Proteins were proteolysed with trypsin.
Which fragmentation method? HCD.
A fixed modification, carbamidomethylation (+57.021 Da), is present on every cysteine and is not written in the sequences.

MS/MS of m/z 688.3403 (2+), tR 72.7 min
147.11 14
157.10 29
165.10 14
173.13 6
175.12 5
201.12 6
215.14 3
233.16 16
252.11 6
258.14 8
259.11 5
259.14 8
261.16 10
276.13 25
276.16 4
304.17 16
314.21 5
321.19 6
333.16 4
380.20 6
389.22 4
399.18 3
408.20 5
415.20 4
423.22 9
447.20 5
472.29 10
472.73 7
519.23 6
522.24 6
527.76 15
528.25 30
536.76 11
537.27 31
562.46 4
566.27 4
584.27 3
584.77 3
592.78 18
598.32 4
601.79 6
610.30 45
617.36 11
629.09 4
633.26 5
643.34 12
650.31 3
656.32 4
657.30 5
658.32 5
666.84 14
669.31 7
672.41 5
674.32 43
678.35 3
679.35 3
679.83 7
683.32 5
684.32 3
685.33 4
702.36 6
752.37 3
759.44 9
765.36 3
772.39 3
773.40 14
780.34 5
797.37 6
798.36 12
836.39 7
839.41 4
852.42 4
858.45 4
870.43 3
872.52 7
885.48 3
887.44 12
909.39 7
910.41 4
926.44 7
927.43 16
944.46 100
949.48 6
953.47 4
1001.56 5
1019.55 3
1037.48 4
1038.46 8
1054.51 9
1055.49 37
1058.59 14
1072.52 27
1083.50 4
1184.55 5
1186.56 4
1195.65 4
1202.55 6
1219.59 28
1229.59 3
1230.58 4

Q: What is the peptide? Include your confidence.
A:
- [+43.0058]-IFQGNVHNFEK 0.99

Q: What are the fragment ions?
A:
147.11  y(1)
157.10  b(1)
252.11  internal HN
258.14  y(2)-H2O
276.13  internal FQ
276.16  y(2)
304.17  b(2)
333.16  internal FQG
408.20  internal GNVH
415.20  b(3)-NH3
423.22  y(3)
447.20  internal FQGN
472.73  y(8) 2+
527.76  y(9)-H2O 2+
528.25  y(9)-NH3 2+
536.76  y(9) 2+
537.27  y(4)
601.79  y(10)-NH3 2+
610.30  y(10) 2+
656.32  y(5)-H2O
657.30  y(5)-NH3
674.32  y(5)
679.83  parent-NH3 2+
685.33  b(6)-NH3
702.36  b(6)
773.40  y(6)
839.41  b(7)
887.44  y(7)
927.43  y(8)-NH3
944.46  y(8)
953.47  b(8)
1054.51  y(9)-H2O
1055.49  y(9)-NH3
1072.52  y(9)
1083.50  b(9)-NH3
1202.55  y(10)-NH3
1219.59  y(10)

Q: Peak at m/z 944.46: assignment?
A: m/z 944.46 is due to y(8), that is, the last 8 residues (GNVHNFEK), charge 1+.

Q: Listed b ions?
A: b1, b2, b6, b7 and b8.

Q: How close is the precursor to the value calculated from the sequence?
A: The calculated m/z comes out at 688.3413, for an error of -1.5 ppm.

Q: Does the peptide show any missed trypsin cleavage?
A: No site was missed.